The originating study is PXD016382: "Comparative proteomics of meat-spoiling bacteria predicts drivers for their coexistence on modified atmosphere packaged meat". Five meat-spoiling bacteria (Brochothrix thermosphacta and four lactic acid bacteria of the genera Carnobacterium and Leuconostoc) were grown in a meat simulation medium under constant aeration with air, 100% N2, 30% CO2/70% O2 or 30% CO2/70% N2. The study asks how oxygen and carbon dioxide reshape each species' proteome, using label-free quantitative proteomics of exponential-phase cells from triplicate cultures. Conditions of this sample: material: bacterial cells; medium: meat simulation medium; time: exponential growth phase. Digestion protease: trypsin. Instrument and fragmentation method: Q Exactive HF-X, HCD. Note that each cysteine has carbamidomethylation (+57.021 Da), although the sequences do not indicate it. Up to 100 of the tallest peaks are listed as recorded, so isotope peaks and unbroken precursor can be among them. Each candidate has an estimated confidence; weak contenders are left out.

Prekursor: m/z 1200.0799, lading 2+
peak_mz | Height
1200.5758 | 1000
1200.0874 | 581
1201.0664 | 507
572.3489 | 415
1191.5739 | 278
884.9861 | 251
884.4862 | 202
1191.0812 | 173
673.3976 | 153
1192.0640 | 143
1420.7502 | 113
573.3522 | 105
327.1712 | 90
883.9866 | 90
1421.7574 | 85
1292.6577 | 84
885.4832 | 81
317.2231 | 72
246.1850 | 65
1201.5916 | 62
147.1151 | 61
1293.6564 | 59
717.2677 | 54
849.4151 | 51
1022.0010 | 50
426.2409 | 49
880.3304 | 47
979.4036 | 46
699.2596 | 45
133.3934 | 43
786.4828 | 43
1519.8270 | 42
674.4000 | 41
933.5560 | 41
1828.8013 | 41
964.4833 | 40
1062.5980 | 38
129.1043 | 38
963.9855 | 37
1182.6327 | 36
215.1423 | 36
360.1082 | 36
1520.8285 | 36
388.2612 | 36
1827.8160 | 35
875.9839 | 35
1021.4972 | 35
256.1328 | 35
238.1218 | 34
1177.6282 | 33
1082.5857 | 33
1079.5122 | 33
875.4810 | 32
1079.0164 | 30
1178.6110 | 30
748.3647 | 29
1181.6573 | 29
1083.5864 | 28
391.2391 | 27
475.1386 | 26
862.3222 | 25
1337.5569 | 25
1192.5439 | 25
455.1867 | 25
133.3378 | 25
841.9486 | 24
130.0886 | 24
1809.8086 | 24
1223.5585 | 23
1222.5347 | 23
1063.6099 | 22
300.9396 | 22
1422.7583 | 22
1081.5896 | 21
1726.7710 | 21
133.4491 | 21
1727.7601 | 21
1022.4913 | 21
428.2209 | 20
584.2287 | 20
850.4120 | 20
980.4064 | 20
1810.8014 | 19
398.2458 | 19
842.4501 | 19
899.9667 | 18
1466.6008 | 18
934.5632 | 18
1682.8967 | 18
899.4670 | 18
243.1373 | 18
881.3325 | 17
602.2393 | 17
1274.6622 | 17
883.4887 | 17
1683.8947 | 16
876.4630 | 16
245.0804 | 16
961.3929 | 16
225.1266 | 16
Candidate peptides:
- ELDDEDYVKDDEFLTPSAAVK (confidence 0.99)
Monoisotopic mass: 2398.1064 Da
Precursor mass error: +16.2 ppm
Matched intensity: 48%
Cleavages seen: 18 of 20
Source protein: DNA-directed RNA polymerase subunit beta (rpoB, A0A1D2JV75)
Position in protein: 1154-1174
Precursor neutral mass: 2398.145 Da
Residues whose order the peaks leave open: E1-L2, P16-S17
Identified fragments: 147.1151 [y(1)], 246.1850 [y(2)], 317.2231 [y(3)], 388.2612 [y(4)], 572.3489 [y(6)], 673.3976 [y(7)], 786.4828 [y(8)], 933.5560 [y(9)], 1062.5980 [y(10)], 1177.6282 [y(11)], 1292.6577 [y(12)], 1420.7502 [y(13)], 1519.8270 [y(14)], 1682.8967 [y(15)], 841.9486 [y(15)^2], 899.4670 [y(16)^2], 963.9855 [y(17)^2], 1021.4972 [y(18)^2], 1079.0164 [y(19)^2], 243.1373 [b(2)], 602.2393 [b(5)], 717.2677 [b(6)], 880.3304 [b(7)], 979.4036 [b(8)], 1222.5347 [b(10)], 1337.5569 [b(11)], 1466.6008 [b(12)], 1726.7710 [b(14)], 1827.8160 [b(15)], 129.1043 [y(1)-18], 130.0886 [y(1)-17], 225.1266 [b(2)-18], 455.1867 [b(4)-18], 584.2287 [b(5)-18], 699.2596 [b(6)-18], 862.3222 [b(7)-18], 961.3929 [b(8)-18], 1809.8086 [b(15)-18], 215.1423 [a(2)], 1191.0812 [p-18^2], 1191.5739 [p-17^2], 238.1218 [internal PSA-18], 245.0804 [internal DE], 256.1328 [internal PSA], 327.1712 [internal PSAA], 360.1082 [internal DDE], 391.2391 [internal YVK], 426.2409 [internal PSAAV], 475.1386 [internal DDED], 573.3522 [y(6) M+1], 674.4000 [y(7) M+1], 842.4501 [y(15)^2 M+1], 881.3325 [b(7) M+1], 899.9667 [y(16)^2 M+1], 934.5632 [y(9) M+1], 964.4833 [y(17)^2 M+1], 980.4064 [b(8) M+1], 1022.0010 [y(18)^2 M+1], 1063.6099 [y(10) M+1], 1079.5122 [y(19)^2 M+1], 1293.6564 [y(12) M+1], 1421.7574 [y(13) M+1], 1422.7583 [y(13) M+2], 1520.8285 [y(14) M+1], 1683.8947 [y(15) M+1], 1727.7601 [b(14) M+1], 1810.8014 [b(15)-18 M+1]